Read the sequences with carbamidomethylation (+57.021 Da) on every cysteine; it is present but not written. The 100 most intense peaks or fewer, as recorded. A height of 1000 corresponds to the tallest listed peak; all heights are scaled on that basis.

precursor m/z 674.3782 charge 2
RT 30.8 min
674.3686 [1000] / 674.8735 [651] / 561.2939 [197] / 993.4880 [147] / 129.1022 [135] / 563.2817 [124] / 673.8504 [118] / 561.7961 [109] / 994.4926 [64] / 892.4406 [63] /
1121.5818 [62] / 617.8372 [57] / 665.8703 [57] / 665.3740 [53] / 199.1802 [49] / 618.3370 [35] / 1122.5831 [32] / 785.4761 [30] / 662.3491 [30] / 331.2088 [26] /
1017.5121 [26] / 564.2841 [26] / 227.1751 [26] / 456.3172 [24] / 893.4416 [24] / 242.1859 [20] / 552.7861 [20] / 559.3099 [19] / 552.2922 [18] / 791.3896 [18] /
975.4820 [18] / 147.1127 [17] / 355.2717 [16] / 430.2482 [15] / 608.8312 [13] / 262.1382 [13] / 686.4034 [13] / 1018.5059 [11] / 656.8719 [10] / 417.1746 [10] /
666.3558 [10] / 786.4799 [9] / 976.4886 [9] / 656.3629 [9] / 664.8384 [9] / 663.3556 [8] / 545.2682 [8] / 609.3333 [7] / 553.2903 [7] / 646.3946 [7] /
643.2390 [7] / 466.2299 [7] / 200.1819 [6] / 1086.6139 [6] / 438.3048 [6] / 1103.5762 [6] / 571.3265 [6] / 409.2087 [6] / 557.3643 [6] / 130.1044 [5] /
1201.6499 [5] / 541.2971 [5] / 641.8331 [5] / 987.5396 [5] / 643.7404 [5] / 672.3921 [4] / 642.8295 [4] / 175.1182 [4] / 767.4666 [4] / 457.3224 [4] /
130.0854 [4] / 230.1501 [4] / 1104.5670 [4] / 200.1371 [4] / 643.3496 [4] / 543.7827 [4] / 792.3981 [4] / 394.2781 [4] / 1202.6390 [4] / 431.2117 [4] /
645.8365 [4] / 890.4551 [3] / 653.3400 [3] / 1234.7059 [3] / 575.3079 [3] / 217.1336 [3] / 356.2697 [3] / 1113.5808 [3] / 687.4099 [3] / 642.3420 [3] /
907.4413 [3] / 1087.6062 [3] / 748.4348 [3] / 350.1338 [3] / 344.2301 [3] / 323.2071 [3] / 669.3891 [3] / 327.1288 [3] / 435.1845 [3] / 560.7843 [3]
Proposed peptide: ILKTTEVPGFDK
Est. probability: 99%
Calculated mass: 1346.7446 Da
Mass error: -2.0 ppm
Explained intensity: 45%
Bonds covered: 11 of 11
Ion assignments:
- y1-H2O, 129.1022
- y1-NH3, 130.0854
- y1-H2O isotope, 130.1044
- y1, 147.1127
- a2, 199.1802
- a2 isotope, 200.1819
- b2, 227.1751
- internal-KT, 230.1501
- internal-LK, 242.1859
- y2, 262.1382
- b3, 355.2717
- y3, 409.2087
- internal-PGFD, 417.1746
- internal-TTEV, 431.2117
- b4-H2O, 438.3048
- b4, 456.3172
- b4 isotope, 457.3224
- y4, 466.2299
- y5-H2O, 545.2682
- y10-H2O++, 552.2922
- y10-NH3++, 552.7861
- y10-NH3++ isotope, 553.2903
- b5, 557.3643
- y10++, 561.2939
- y10++ isotope, 561.7961
- y5, 563.2817
- y5 isotope, 564.2841
- y11-H2O++, 608.8312
- y11-H2O++ isotope, 609.3333
- y11++, 617.8372
- y11++ isotope, 618.3370
- y6, 662.3491
- y6 isotope, 663.3556
- prec-H2O++, 665.3740
- prec-NH3++, 665.8703
- b6, 686.4034
- b6 isotope, 687.4099
- b7-H2O, 767.4666
- b7, 785.4761
- b7 isotope, 786.4799
- y7, 791.3896
- y7 isotope, 792.3981
- y8, 892.4406
- y8 isotope, 893.4416
- y9-H2O, 975.4820
- y9-H2O isotope, 976.4886
- y9, 993.4880
- y9 isotope, 994.4926
- b10, 1086.6139
- y10-H2O, 1103.5762
- y10, 1121.5818
- y10 isotope, 1122.5831
- b11, 1201.6499

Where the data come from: Recorded for this sample: run type: standard. The technique used to fragment the peptides was HCD. Sample: chemically synthesised peptides.